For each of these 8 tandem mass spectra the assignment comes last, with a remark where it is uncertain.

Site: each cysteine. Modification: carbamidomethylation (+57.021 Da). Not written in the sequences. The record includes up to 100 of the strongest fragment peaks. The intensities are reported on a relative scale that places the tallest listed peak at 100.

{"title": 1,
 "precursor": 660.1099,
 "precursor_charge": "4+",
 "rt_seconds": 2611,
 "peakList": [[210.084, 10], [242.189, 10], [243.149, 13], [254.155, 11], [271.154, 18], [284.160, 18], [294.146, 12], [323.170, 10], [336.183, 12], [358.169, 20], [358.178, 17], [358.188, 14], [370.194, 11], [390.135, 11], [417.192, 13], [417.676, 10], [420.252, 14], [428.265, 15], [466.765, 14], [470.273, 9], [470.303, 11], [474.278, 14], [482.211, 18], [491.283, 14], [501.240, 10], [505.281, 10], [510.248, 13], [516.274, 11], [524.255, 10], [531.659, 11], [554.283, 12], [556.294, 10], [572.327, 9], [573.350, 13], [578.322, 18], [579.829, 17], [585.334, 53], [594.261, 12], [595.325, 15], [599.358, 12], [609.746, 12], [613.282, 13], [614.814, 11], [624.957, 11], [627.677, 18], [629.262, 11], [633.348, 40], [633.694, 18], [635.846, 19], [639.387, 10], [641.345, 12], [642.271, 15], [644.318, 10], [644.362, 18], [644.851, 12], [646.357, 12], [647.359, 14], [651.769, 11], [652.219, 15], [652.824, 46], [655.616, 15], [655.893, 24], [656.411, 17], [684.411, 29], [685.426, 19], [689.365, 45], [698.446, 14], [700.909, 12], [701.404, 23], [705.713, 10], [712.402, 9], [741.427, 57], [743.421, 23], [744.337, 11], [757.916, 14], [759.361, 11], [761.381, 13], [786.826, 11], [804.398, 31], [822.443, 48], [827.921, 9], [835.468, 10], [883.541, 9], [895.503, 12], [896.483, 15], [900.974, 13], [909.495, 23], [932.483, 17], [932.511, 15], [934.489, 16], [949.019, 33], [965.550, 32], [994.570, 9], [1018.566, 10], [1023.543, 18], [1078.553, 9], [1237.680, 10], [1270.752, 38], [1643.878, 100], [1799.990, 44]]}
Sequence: KVIEDVGPGVENIELIKDPTNTTR
Posterior probability: 90%
Error: +3.2 ppm
Share of listed intensity explained: 38%
Cleavages seen: 15 of 23
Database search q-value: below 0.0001
Peak annotations:
y(6) 689.365
y(7) 804.398
y(8) 932.483
y(10)++ 579.829
y(11)++ 644.362
y(12)++ 700.909
y(13)++ 757.916
y(14) 1643.878
y(14)++ 822.443
y(16) 1799.990
y(17)++ 949.019
b(4) 470.303
b(5) 585.334
b(6) 684.411
b(7) 741.427
b(9) 895.503
b(10) 994.570
b(12) 1237.680
b(19)++ 1023.543
y(6)-H2O++ 336.183
y(11)-NH3++ 635.846
y(19)-NH3++ 1018.566
b(5)-H2O++ 284.160
parent-H2O++++ 655.616
internal-VGP 254.155

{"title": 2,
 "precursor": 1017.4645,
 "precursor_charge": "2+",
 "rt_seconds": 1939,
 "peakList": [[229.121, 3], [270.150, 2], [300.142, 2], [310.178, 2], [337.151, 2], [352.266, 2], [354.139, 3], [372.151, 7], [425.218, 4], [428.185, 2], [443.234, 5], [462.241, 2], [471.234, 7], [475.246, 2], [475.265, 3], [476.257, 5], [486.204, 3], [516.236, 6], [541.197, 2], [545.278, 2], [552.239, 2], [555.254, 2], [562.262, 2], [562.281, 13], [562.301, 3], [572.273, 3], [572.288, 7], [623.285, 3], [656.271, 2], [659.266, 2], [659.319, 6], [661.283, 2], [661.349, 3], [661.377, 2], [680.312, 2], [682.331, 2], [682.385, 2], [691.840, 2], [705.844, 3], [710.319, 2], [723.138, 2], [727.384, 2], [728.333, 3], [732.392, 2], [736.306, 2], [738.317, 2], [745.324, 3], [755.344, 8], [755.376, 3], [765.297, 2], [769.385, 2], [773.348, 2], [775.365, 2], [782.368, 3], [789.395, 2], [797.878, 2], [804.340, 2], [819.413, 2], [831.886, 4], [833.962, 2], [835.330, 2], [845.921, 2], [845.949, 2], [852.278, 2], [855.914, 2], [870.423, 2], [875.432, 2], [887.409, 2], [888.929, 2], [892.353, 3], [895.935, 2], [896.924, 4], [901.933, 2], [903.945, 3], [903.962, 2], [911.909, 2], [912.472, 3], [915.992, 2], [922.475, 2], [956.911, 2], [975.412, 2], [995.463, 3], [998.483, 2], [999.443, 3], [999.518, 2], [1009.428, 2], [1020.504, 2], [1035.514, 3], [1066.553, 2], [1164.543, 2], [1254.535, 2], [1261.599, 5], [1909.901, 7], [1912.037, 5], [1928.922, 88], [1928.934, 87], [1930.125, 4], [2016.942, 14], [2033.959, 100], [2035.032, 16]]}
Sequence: DGAGAVTSNPEDTSAVSWNR
Posterior probability: 90%
Error: +2.9 ppm
Share of listed intensity explained: 14%
Cleavages seen: 13 of 19
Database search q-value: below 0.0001
From protein: Polyglutamine-binding protein 1 (At2g41020, Q67ZZ1)
Peak annotations:
y(3) 475.246
y(4) 562.281
y(5) 661.349
y(6) 732.392
y(7) 819.413
y(9) 1035.514
y(10) 1164.543
y(11) 1261.599
y(14)++ 782.368
y(15)++ 831.886
y(17)++ 895.935
b(5) 372.151
b(6) 471.234
b(7) 572.273
b(8) 659.319
b(9) 773.348
b(11) 999.443
y(17)-NH3++ 887.409
b(5)-H2O 354.139
b(9)-H2O 755.344

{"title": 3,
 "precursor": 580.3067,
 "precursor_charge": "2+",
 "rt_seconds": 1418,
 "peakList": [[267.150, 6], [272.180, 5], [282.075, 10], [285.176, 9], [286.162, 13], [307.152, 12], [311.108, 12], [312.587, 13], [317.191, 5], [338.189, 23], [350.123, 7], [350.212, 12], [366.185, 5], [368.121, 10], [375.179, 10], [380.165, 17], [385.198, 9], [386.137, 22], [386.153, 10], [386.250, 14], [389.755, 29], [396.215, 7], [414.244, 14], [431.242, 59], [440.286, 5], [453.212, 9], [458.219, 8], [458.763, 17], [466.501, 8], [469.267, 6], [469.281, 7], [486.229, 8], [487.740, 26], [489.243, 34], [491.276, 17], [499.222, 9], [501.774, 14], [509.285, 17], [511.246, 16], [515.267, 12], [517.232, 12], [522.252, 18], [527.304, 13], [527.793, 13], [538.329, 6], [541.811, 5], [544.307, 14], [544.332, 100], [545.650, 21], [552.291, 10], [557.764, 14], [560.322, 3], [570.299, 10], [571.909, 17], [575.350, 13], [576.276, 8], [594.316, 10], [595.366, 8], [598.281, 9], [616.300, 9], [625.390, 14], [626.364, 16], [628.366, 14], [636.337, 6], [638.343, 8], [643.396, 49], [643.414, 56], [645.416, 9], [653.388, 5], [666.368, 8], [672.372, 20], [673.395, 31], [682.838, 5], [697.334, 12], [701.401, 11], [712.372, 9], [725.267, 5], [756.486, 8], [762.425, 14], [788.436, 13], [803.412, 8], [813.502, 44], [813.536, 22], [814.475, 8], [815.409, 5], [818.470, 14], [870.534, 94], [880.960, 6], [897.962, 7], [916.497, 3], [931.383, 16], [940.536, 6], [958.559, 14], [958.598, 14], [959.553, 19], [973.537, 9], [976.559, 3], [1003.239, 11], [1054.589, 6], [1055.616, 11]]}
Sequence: DSSGGLVLQQR
Posterior probability: 99%
Error: -0.4 ppm
Share of listed intensity explained: 30%
Cleavages seen: 6 of 10
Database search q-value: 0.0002
Peak annotations:
y(3) 431.242
y(4) 544.332
y(5) 643.396
y(6) 756.486
y(7) 813.502
y(8) 870.534
b(6) 517.232
b(7) 616.300
y(4)-NH3 527.304
y(5)-NH3 626.364
y(9)-NH3 940.536
b(5)-H2O 386.137
b(6)-H2O 499.222

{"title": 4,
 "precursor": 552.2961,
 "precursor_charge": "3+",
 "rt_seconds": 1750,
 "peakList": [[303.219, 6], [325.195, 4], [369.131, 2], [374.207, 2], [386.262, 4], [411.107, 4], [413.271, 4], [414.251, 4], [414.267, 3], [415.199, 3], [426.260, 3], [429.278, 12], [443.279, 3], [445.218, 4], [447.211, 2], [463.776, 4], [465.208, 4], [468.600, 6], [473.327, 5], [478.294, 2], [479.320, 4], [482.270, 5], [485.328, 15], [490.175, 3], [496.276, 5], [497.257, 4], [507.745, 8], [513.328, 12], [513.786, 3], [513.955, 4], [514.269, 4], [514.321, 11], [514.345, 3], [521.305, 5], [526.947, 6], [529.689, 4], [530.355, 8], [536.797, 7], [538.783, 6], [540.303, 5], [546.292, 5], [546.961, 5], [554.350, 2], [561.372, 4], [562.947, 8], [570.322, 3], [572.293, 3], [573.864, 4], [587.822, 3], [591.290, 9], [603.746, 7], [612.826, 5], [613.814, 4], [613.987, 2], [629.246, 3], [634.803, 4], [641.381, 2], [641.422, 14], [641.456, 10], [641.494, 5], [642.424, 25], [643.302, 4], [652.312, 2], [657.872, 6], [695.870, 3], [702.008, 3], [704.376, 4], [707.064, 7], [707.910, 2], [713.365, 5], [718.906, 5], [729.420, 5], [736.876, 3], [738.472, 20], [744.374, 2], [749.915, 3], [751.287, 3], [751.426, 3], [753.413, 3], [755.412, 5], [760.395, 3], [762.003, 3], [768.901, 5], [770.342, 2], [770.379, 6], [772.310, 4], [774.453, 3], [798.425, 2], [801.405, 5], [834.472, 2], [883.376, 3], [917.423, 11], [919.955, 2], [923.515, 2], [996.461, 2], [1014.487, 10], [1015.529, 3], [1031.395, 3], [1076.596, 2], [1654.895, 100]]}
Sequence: RVASVKPFGACFSTK
Posterior probability: 90%
Error: +0.2 ppm
Share of listed intensity explained: 38%
Cleavages seen: 7 of 14
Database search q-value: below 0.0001
Peak annotations:
y(4) 482.270
y(7) 770.342
y(8) 917.423
y(9) 1014.487
y(9)++ 507.745
b(4) 414.251
b(5) 513.328
b(6) 641.422
b(7) 738.472
b(8)++ 443.279
b(13)++ 704.376
y(9)-H2O 996.461
y(11)-NH3++ 612.826
b(13)-NH3++ 695.870
a(5) 485.328
parent-H2O+++ 546.292
parent 1654.895

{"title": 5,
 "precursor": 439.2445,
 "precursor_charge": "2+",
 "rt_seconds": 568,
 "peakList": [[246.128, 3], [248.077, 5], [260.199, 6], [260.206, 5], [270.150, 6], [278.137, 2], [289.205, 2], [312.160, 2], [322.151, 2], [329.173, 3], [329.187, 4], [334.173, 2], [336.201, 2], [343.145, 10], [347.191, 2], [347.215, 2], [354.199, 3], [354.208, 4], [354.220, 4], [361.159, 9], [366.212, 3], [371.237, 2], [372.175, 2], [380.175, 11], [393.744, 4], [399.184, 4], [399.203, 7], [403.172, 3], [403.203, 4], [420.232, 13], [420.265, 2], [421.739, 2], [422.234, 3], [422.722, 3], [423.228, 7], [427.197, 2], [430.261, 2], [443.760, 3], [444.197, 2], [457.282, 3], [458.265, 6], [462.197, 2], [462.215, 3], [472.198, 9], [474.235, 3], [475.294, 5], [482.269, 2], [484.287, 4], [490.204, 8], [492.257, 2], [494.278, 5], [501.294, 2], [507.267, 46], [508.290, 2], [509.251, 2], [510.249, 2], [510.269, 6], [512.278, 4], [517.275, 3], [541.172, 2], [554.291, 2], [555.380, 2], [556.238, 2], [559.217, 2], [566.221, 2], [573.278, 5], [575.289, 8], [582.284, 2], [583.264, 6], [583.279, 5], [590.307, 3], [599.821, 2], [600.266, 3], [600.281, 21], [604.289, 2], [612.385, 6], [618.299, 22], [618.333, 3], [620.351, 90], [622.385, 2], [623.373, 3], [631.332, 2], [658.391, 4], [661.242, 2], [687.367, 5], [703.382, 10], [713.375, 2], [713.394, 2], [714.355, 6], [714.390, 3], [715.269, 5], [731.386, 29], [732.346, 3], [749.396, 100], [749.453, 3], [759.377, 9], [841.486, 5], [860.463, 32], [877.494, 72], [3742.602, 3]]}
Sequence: KELSCIK
Posterior probability: 99%
Error: +0.6 ppm
Share of listed intensity explained: 56%
Cleavages seen: 6 of 6
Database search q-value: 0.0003
Peak annotations:
y(2) 260.199
y(3) 420.232
y(4) 507.267
y(5) 620.351
y(6) 749.396
b(3) 371.237
b(4) 458.265
b(5) 618.299
b(6) 731.386
y(3)-NH3 403.203
b(3)-NH3 354.208
b(6)-H2O 713.375
b(6)-NH3 714.355
a(5) 590.307
parent 877.494
internal-LSC-H2O 343.145
internal-LSC 361.159
internal-ELSC 490.204

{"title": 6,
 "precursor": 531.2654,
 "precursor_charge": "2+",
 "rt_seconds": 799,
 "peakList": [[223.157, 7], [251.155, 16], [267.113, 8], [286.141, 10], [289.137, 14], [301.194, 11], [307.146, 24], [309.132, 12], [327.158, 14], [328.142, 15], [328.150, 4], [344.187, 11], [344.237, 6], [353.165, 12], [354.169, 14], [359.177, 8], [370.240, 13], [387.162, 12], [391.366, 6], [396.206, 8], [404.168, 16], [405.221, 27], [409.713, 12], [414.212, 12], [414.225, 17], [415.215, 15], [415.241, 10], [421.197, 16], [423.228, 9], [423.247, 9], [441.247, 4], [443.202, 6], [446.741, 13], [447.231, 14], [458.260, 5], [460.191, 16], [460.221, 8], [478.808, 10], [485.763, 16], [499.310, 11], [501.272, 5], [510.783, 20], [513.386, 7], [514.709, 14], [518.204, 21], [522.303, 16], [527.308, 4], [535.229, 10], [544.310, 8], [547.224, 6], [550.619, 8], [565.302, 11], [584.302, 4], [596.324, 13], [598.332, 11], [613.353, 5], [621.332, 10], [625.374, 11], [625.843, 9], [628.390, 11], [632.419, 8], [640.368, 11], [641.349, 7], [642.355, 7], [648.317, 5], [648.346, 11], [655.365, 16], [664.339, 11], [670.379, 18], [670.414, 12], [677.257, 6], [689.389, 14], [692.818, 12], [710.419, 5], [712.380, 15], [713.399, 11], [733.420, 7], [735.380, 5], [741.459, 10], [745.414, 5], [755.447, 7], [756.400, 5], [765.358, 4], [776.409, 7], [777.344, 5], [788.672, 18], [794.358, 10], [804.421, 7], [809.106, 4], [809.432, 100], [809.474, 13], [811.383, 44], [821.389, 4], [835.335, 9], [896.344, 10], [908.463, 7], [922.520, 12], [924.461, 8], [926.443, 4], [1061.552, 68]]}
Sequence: HLYLNNCK
Posterior probability: 90%
Error: +3.6 ppm
Share of listed intensity explained: 19%
Cleavages seen: 6 of 7
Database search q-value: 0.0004
Peak annotations:
y(2) 307.146
y(3) 421.197
y(4) 535.229
y(5) 648.317
y(6) 811.383
y(7) 924.461
b(2) 251.155
b(3) 414.212
b(4) 527.308
b(5) 641.349
y(2)-H2O 289.137
y(3)-NH3 404.168
y(4)-NH3 518.204
y(6)-NH3 794.358
b(3)-H2O 396.206
a(2) 223.157
a(4) 499.310
a(5) 613.353

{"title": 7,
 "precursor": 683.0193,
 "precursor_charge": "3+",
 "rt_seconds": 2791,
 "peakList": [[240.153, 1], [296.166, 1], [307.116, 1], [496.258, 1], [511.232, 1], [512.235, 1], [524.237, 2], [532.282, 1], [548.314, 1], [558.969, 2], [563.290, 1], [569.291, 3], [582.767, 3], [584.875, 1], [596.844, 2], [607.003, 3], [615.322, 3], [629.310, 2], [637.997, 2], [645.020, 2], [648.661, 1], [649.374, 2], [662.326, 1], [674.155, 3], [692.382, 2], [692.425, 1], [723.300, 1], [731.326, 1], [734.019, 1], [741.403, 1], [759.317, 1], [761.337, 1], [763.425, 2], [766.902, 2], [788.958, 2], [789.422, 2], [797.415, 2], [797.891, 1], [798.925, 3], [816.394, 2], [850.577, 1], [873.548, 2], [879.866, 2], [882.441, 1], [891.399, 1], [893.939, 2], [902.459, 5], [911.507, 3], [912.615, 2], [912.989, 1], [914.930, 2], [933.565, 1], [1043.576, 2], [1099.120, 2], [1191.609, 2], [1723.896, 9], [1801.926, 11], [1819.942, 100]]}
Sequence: NIPENTSTEQLKELFQR
Posterior probability: 75%
Peak annotations:
y(5) 692.382
y(7) 933.565
y(13)++ 797.415
y(15) 1819.942
y(15)-H2O 1801.926

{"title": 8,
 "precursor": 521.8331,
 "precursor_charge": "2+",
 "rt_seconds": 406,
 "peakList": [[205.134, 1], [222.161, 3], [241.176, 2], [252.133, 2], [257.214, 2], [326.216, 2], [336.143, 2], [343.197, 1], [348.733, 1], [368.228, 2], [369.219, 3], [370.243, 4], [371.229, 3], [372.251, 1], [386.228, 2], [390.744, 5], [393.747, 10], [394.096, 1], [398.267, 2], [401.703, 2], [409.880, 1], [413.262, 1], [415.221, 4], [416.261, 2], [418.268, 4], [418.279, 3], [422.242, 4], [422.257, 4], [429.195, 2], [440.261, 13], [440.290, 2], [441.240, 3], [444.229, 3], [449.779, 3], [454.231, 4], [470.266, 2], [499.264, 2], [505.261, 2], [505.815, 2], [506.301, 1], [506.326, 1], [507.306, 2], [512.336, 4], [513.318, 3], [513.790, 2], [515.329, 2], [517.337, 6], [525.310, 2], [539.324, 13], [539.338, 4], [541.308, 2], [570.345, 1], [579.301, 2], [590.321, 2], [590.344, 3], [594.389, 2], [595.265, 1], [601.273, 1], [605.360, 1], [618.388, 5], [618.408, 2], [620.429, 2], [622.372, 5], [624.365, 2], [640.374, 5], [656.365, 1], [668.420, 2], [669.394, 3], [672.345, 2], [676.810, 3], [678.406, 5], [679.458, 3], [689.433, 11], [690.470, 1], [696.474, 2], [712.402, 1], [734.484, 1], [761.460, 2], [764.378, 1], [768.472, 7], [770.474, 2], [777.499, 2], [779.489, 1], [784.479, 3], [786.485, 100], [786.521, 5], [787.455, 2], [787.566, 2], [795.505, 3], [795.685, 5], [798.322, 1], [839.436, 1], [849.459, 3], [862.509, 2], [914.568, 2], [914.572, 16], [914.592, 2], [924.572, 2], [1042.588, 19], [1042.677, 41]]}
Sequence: KKPATVAVTK
Posterior probability: 99%
Error: -2.9 ppm
Share of listed intensity explained: 42%
Cleavages seen: 8 of 9
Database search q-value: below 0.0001
Peak annotations:
y(4) 418.268
y(5) 517.337
y(6) 618.388
y(7) 689.433
y(8) 786.485
y(8)++ 393.747
y(9) 914.568
b(7)++ 348.733
b(8) 795.505
b(8)++ 398.267
y(8)-H2O 768.472
b(8)-H2O 777.499
b(9)-NH3++ 440.261
parent-NH3++ 513.318
internal-PATV 369.219
internal-TVAV 371.229
internal-PATVAV 539.324

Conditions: Taxon: Arabidopsis thaliana. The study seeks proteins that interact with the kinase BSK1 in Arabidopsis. Seedling proteins extracted in sucrose/Tris buffer, anti-GFP magnetic bead immunoprecipitation, DTT reduction, iodoacetamide alkylation, trypsin digestion; Easy-nLC 1200 coupled to timsTOF Pro LC-MS/MS. Conditions of this sample: material: seedlings; time: 10 days; extract: anti-GFP immunoprecipitation. Cleaved with trypsin. Instrument: timsTOF Pro, CID.